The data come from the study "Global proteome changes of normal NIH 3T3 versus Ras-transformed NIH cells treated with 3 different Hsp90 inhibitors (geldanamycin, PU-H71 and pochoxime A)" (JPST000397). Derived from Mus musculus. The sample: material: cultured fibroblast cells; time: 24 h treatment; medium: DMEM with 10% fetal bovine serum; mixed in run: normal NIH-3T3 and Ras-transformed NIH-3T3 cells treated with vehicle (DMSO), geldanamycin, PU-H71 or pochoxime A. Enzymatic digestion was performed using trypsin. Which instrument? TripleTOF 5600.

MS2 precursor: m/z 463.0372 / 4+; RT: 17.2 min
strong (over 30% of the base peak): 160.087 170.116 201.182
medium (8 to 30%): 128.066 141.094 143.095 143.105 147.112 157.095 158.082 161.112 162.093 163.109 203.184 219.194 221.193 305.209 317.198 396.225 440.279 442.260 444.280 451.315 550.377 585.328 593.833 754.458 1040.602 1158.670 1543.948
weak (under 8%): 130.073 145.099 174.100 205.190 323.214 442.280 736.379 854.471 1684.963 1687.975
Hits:
1. [iTRAQ8plex]-LRAESEVPIVK[iTRAQ8plex] (highly likely)
Chemical formula: C69[13C]14H145N21[15N]2O23 | Calculated monoisotopic mass: 1848.1294 Da | Error: -5.2 ppm | Share of listed intensity explained: 8% | Bond coverage: 3 of 10 | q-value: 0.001 | Organism: Mus musculus | Observed mass: 1848.120 Da
Peaks accounted for: {"451.315": "y1", "550.377": "y2", "585.328": "b8-NH3++", "593.833": "b8++"}